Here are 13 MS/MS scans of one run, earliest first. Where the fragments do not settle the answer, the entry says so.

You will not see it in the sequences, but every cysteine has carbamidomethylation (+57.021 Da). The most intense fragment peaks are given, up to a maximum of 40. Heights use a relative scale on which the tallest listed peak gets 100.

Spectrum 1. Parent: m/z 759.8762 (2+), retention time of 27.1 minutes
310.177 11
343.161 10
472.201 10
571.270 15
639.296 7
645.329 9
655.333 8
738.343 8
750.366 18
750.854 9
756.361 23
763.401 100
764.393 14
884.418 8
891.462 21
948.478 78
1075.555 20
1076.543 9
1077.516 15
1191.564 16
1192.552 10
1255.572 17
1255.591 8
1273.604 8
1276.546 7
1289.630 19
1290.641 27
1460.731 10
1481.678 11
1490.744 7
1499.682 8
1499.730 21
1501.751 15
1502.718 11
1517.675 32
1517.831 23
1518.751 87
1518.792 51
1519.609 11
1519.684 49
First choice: VEVNQ[+0.9840]GQPQVEYK
Estimated probability: 80%
Other possibilities: VEVN[+0.9840]QGQPQVEYK (15%)
The site of the modification is ambiguous.
Assigned peaks for the first candidate:
310.177 → y2
343.161 → internal EVN
472.201 → internal EVNQ[+0.9840]
571.270 → b5
738.343 → b7-H2O
756.361 → b7
763.401 → y6
891.462 → y7
948.478 → y8
1077.516 → y9
1191.564 → y10
1192.552 → b11-NH3
1273.604 → y11-NH3
1290.641 → y11
1518.751 → prec

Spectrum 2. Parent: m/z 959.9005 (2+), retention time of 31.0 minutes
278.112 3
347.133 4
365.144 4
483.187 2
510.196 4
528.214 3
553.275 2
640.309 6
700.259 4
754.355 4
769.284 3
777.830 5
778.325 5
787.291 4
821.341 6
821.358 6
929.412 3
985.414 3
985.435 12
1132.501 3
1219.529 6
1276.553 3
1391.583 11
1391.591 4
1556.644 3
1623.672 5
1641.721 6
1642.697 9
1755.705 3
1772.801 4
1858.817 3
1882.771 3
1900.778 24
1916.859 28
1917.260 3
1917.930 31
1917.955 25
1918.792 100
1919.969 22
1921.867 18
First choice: YNSYN[+0.9840]GSFGSSNSSSGFR
Estimated probability: 99%
Other possibilities: nothing close
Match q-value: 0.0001
Assigned peaks:
278.112 → b2
347.133 → b3-H2O
365.144 → b3
510.196 → b4-H2O
528.214 → b4
553.275 → y5
640.309 → y6
700.259 → b6
754.355 → y7
769.284 → b7-H2O
777.830 → y15++
778.325 → y15++ isotope
787.291 → b7
821.341 → y16++
985.435 → y10
1132.501 → y11
1219.529 → y12
1276.553 → y13
1391.583 → y14
1623.672 → y16-H2O
1755.705 → y17
1918.792 → prec

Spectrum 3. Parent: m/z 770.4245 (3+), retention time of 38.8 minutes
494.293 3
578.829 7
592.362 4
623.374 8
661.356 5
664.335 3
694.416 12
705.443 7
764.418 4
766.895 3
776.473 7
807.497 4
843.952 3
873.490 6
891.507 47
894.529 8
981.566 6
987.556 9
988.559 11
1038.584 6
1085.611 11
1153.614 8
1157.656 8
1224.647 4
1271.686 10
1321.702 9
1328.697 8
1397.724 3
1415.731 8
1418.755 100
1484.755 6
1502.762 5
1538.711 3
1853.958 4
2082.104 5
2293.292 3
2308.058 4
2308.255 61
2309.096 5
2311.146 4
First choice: VKVQHIAN[+0.9840]PPADGSSIAYTLVK
Estimated probability: 98%
Other possibilities: nothing close
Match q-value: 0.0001
Assigned peaks:
578.829 → b11++
592.362 → b5
623.374 → y5
661.356 → y13++
694.416 → y6
705.443 → b6
764.418 → prec-H2O+++
776.473 → b7
807.497 → y7
843.952 → b17++
873.490 → b8-H2O
891.507 → b8
894.529 → y8
981.566 → y9
988.559 → b9
1038.584 → y10
1085.611 → b10
1153.614 → y11
1224.647 → y12
1271.686 → b12
1321.702 → y13
1328.697 → b13
1397.724 → b14-H2O
1415.731 → b14
1418.755 → y14
1484.755 → b15-H2O
1502.762 → b15
2082.104 → y20

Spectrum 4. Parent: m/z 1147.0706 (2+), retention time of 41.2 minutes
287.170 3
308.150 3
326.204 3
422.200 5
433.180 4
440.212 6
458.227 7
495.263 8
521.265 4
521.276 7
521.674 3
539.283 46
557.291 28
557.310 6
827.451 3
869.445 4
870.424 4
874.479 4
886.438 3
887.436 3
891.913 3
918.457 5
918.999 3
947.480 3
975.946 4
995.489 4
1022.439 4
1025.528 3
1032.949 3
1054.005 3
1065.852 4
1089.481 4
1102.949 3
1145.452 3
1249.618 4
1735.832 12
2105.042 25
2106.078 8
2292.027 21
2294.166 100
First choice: none found

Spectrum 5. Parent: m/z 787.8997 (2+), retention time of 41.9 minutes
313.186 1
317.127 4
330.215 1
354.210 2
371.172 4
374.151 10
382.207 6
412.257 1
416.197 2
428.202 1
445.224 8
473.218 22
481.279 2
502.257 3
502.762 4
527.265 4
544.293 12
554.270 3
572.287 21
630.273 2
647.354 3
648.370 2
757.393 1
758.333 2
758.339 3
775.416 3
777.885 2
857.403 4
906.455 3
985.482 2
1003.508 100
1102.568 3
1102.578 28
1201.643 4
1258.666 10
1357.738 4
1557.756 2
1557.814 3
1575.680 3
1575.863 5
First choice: GCVGVVPMQCLQVK
Estimated probability: 99%
Other possibilities: nothing close
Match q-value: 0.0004
Assigned peaks:
317.127 → b3
374.151 → b4
416.197 → internal CVGV
445.224 → a5
473.218 → b5
502.257 → y8++
502.762 → y8++ isotope
544.293 → a6
572.287 → b6
630.273 → internal PMQCL
647.354 → y5
758.333 → internal PMQCLQ
775.416 → y6
906.455 → y7
1003.508 → y8
1102.578 → y9
1201.643 → y10
1258.666 → y11
1357.738 → y12

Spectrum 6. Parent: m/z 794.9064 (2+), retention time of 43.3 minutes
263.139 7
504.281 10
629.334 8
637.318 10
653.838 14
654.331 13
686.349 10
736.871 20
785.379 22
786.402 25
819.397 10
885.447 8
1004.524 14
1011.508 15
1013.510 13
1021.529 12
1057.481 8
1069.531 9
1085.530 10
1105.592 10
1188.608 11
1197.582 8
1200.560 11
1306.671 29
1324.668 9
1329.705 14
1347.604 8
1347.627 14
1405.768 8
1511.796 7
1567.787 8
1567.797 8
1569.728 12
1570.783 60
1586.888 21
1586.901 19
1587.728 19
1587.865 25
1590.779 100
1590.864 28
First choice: KLFDAQTFASGFQ[+0.9840]K
Estimated probability: 40%
Other possibilities: KLFDAQ[+0.9840]TFASGFQK (40%)
The site of the modification is ambiguous.
Assigned peaks for the first candidate:
504.281 → b4
686.349 → b6-NH3
785.379 → y7
786.402 → prec-NH3++
1004.524 → b9-H2O
1085.530 → y10
1200.560 → y11
1347.627 → y12

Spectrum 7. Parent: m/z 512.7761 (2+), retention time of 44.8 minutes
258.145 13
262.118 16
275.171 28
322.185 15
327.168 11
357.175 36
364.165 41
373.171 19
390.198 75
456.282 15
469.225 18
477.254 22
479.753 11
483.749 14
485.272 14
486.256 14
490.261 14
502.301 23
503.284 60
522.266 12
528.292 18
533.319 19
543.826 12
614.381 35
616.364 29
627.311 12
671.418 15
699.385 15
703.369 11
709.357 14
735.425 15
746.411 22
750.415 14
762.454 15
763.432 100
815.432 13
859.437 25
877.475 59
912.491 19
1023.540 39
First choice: FNFLLN[+0.9840]QK
Estimated probability: 70%
Other possibilities: FNFLLNQ[+0.9840]K (25%)
The site of the modification is ambiguous.
Assigned peaks for the first candidate:
258.145 → y2-NH3
262.118 → b2
275.171 → y2
357.175 → internal LN[+0.9840]Q
373.171 → y3-NH3
390.198 → y3
485.272 → y4-H2O
486.256 → y4-NH3
503.284 → y4
522.266 → b4
616.364 → y5
746.411 → y6-NH3
763.432 → y6
877.475 → y7

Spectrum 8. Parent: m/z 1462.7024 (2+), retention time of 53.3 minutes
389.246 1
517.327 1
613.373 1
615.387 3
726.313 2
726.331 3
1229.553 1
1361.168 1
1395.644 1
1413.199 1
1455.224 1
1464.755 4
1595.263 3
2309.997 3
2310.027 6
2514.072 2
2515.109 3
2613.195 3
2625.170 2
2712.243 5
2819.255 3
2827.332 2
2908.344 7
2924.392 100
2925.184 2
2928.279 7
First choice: LVVVGFPANNFGGQEPGSN[+0.9840]AEIGSFCQK
Estimated probability: 35%
Other possibilities: LVVVGFPANNFGGQ[+0.9840]EPGSNAEIGSFCQK (5%)
The site of the modification is ambiguous.
Assigned peaks for the first candidate:
615.387 → b6
726.331 → y6
1395.644 → y13
2309.997 → y22
2514.072 → y24
2613.195 → y25
2712.243 → y26
2924.392 → prec

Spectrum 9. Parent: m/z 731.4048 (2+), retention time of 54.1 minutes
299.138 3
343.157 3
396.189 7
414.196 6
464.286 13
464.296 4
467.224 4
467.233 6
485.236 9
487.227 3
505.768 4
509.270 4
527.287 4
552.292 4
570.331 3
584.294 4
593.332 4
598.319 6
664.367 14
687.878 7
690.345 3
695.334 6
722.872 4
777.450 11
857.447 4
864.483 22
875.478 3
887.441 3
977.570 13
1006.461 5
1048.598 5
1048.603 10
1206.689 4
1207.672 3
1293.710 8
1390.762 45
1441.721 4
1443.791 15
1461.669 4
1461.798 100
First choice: APSGTAISIAEGIFK
Estimated probability: 99%
Other possibilities: nothing close
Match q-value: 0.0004
Assigned peaks:
396.189 → b5-H2O
414.196 → b5
464.286 → y4
467.224 → b6-H2O
485.236 → b6
527.287 → internal PSGTAI
593.332 → y5
598.319 → b7
664.367 → y6
777.450 → y7
864.483 → y8
977.570 → y9
1048.603 → y10
1206.689 → y12
1293.710 → y13
1390.762 → y14
1461.798 → prec

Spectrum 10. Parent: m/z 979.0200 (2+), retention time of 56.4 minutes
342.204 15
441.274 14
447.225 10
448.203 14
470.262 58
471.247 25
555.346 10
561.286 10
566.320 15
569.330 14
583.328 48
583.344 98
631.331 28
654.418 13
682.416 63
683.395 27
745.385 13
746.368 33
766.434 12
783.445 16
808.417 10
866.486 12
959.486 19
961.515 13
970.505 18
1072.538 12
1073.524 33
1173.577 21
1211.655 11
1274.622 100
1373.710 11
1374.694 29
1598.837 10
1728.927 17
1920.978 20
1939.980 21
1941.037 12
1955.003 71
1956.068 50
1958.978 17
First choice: DLLQLVTTNNVNALEN[+0.9840]GK
Estimated probability: 85%
Other possibilities: DLLQLVTTNNVN[+0.9840]ALENGK (5%)
The site of the modification is ambiguous.
Assigned peaks for the first candidate:
342.204 → b3
448.203 → y4
470.262 → b4
471.247 → y9-H2O++
561.286 → y5
566.320 → b5-NH3
583.344 → b5
654.418 → a6
682.416 → b6
746.368 → y7
766.434 → b7-NH3
808.417 → y15++
866.486 → b8-H2O
959.486 → y9
970.505 → prec-NH3++
1073.524 → y10
1211.655 → b11
1374.694 → y13
1728.927 → y16

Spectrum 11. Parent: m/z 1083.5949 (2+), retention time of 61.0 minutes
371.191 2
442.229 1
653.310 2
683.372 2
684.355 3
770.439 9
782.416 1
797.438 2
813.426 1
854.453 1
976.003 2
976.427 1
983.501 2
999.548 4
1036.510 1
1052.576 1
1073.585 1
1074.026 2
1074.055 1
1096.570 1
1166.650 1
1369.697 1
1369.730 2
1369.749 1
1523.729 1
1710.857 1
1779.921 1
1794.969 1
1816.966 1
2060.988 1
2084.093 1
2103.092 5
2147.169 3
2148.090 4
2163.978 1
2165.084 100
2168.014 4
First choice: IADALAELGQ[+0.9840]LATQPDANIIK
Estimated probability: 85%
Other possibilities: nothing close
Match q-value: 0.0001
Assigned peaks:
371.191 → b4
684.355 → b7
770.439 → y7
797.438 → b8
854.453 → b9
983.501 → b10
999.548 → y9
1052.576 → y10-H2O
1369.730 → y13

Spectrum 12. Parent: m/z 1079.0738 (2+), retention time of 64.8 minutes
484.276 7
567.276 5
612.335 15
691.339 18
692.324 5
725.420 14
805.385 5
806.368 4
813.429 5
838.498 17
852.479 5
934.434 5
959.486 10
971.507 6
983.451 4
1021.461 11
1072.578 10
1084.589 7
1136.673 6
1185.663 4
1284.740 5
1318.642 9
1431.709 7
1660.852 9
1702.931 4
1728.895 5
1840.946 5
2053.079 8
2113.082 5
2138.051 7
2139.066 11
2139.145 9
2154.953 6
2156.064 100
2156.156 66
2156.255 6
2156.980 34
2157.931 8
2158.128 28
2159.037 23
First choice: DAIALQILGQISQNPEFNGK with an M+1 precursor
Estimated probability: 75%
Other possibilities: DAIALQILGQISQNPEFN[+0.9840]GK (5%)
Assigned peaks for the first candidate:
484.276 → b5
567.276 → y10++
612.335 → b6
691.339 → y6
725.420 → b7
805.385 → y7
838.498 → b8
1136.673 → b11
1318.642 → y12
1431.709 → y13

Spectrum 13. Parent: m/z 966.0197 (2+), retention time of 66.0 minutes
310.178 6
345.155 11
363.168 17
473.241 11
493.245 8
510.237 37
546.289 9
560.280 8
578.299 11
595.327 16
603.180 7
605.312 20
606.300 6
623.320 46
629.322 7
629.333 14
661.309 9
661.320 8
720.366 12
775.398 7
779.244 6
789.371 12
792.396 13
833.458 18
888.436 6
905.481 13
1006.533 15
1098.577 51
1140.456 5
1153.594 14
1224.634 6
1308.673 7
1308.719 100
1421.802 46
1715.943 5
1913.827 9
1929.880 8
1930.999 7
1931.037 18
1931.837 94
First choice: NTFFLPIPLVQN[+0.9840]GNDLK
Estimated probability: 95%
Other possibilities: nothing close
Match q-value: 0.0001
Assigned peaks:
345.155 → b3-H2O
363.168 → b3
510.237 → b4
546.289 → y5
595.327 → a5
605.312 → b5-H2O
606.300 → b5-NH3
623.320 → b5
661.320 → y6
720.366 → b6
789.371 → y7
833.458 → b7
888.436 → y8
1098.577 → y10
1308.719 → y12
1421.802 → y13
1715.943 → y15
1931.037 → prec

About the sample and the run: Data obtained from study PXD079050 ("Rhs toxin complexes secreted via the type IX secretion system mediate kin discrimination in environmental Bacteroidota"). This one is from Chryseobacterium nematophagum. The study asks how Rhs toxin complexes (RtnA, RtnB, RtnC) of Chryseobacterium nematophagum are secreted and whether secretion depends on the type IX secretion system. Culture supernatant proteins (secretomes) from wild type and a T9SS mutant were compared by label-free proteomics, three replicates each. Overnight culture supernatants were filtered and proteins precipitated with TCA, then digested with trypsin by FASP. Peptides were run by nanoLC on a C18 Aurora column coupled to a timsTOF HT in DDA-PASEF mode. Experimental condition: material: culture supernatant (secreted proteins); time: overnight culture; extract: TCA precipitation. Cleaved with trypsin. Analysis was carried out on timsTOF HT.